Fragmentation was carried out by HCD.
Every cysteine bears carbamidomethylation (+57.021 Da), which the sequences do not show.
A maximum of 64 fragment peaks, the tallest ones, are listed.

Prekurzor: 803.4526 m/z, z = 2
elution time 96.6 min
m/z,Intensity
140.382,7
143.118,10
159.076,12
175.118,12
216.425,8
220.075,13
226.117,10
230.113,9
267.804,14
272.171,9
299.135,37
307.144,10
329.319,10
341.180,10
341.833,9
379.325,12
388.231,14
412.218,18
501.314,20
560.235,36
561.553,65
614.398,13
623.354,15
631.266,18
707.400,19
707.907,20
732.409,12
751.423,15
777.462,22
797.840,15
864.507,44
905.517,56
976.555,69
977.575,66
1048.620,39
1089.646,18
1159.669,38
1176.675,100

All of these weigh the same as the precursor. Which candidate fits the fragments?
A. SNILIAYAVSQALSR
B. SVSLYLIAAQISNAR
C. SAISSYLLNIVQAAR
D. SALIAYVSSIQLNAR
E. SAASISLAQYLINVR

E: SAASISLAQYLINVR.

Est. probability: 99%
Peak labels:
m/z 159.076: b2
m/z 175.118: y1
m/z 230.113: b3
m/z 299.135: b4-18
m/z 388.231: y3
m/z 412.218: b5-18
m/z 501.314: y4
m/z 614.398: y5
m/z 751.423: y14-17^2
m/z 777.462: y6
m/z 905.517: y7
m/z 976.555: y8
m/z 1089.646: y9
m/z 1176.675: y10